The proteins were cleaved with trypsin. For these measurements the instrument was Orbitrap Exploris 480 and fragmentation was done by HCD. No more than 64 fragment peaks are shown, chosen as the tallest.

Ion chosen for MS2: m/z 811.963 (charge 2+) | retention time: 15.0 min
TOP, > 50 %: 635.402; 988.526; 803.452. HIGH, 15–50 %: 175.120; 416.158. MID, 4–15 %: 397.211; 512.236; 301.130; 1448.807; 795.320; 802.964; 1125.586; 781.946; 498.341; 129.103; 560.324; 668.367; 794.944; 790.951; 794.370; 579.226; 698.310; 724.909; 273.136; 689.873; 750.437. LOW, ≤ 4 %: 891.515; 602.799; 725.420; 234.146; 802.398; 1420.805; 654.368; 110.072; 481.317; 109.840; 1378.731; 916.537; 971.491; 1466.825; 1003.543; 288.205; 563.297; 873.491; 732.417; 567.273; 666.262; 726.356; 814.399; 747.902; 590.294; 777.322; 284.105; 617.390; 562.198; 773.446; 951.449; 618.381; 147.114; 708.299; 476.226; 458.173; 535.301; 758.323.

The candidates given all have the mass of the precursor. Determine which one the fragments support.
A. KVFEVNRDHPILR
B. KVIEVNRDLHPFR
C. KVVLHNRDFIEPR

Answer: A, KVFEVNRDHPILR.

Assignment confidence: 99%
Peak annotations: 110.072 -> H immonium, 175.120 -> y1, 288.205 -> y2, 481.317 -> y4-NH3, 498.341 -> y4, 560.324 -> y9^2, 563.297 -> b9^2, 618.381 -> y5-NH3, 635.402 -> y5, 668.367 -> b11^2, 689.873 -> y11-NH3^2, 724.909 -> b12^2, 732.417 -> y6-H2O, 750.437 -> y6, 802.964 -> precursor-H2O^2, 803.452 -> precursor-NH3^2, 873.491 -> b7, 971.491 -> b8-NH3, 988.526 -> b8, 1003.543 -> y8-NH3, 1125.586 -> b9, 1378.731 -> y11-NH3, 1420.805 -> a12, 1448.807 -> b12